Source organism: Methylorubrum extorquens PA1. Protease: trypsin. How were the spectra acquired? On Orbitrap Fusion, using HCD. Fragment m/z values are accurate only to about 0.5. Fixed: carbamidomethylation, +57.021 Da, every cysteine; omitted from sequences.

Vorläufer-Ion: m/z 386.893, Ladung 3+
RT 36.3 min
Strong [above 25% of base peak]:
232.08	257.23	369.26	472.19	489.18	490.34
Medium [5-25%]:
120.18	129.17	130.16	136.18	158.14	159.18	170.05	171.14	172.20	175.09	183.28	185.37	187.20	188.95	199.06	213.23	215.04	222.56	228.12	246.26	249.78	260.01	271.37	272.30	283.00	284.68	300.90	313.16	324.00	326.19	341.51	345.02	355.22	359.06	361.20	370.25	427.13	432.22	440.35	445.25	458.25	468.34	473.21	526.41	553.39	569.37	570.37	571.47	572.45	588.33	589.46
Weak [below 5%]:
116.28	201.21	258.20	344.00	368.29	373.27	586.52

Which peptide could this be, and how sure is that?
MKLVVVGAEGR, 99%

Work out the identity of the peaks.
y(1): 175.09
y(2): 232.08
y(3): 361.20
y(4): 432.22
y(5): 489.18
y(6): 588.33
b(2): 260.01
b(3): 373.27
b(5): 571.47
y(2)-NH3: 215.04
b(4) or y(5)-NH3: 472.19
y(5) iso1: 490.34

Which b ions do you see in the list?
b2, b3 and b5.